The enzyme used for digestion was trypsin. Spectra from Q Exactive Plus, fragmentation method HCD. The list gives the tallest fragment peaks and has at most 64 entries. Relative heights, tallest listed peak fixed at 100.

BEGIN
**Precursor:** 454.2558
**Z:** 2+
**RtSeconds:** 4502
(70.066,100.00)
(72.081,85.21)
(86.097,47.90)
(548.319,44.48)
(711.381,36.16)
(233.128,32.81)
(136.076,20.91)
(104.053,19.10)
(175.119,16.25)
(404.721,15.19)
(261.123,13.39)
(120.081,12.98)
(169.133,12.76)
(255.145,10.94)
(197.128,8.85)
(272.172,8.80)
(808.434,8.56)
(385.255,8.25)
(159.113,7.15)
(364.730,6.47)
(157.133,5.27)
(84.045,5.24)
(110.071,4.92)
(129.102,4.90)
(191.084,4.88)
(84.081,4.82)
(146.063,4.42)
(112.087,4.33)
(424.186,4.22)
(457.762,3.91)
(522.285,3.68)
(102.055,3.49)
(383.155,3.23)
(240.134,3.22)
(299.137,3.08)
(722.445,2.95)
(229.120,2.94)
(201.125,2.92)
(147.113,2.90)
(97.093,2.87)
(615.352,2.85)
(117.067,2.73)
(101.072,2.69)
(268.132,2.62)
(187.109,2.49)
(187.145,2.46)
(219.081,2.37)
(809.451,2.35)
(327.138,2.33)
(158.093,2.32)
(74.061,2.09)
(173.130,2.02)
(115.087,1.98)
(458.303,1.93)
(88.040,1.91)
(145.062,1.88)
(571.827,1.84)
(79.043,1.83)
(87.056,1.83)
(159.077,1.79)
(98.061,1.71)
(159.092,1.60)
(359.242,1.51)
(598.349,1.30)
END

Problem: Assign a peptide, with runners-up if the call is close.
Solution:
* VPYYLPR, probability 99%

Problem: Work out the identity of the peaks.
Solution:
imm(P)	70.07
imm(V)	72.08
imm(L/I)	86.10
y_4	548.32
y_5	711.38
int PY-CO	233.13
imm(Y)	136.08
y_1	175.12
y_6++	404.72
int PY	261.12
a_2	169.13
y_2-NH3	255.15
b_2	197.13
y_2	272.17
y_6	808.43
y_3	385.26
imm(R-NH3)	112.09
int PYY	424.19
y_1-NH3	158.09

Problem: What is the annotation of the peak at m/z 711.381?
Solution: m/z: 711.381 | Ion: y_5 | Description: the last 5 residues (YYLPR), charge 1+

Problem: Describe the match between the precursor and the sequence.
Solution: Theory gives m/z 454.2554; the error is then +0.8 ppm.

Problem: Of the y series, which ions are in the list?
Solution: y1, y2, y3, y4, y5 and y6.

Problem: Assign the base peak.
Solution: m/z 70.066 corresponds to imm(P), i.e. the immonium ion of proline.